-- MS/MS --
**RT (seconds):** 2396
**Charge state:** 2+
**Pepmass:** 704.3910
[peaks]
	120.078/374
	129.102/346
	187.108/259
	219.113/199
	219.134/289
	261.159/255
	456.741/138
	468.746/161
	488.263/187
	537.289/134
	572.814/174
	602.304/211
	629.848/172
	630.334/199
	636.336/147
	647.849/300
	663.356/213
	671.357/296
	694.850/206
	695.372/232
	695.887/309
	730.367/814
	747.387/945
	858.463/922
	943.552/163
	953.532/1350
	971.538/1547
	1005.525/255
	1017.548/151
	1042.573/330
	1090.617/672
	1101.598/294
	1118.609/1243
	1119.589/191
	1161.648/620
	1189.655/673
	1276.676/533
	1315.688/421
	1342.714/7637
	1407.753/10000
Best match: RPYANQKLFASL
Probability: 0.99
PTMs: none
Molecular formula: C65H102N18O17
Precursor mass error: +0.3 ppm
Intensity explained: 32%
Bonds covered: 8 of 11
From protein: Brefeldin A-inhibited guanine nucleotide-exchange protein 2 (ARFGEF2, Q9Y6D5)
Location: 1538-1549
Protein's organism: Homo sapiens
Neutral mass: 1406.767 Da
Matched peaks:
219.134	y2
488.263	b4
602.304	b5
730.367	b6
858.463	b7
971.538	b8
1118.609	b9
1189.655	b10
1276.676	b11
953.532	b8-H2O
1101.598	b9-NH3
629.848	b11-H2O²⁺
630.334	b11-NH3²⁺
943.552	a8
1090.617	a9
1161.648	a10
695.372	parent-H2O²⁺
695.887	parent-NH3²⁺
120.078	F immonium

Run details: Species of origin: Homo sapiens. Sample details: strain: C1R.B*07:02; material: B-lymphoblastoid cells; genotype: transfected with HLA-B*07:02; treatment: uninfected; extract: HLA class I peptides immunopurified with W6/32 antibody; fraction: pool 3. The experiment did not involve protease digestion of the sample. Source instrument: Q Exactive.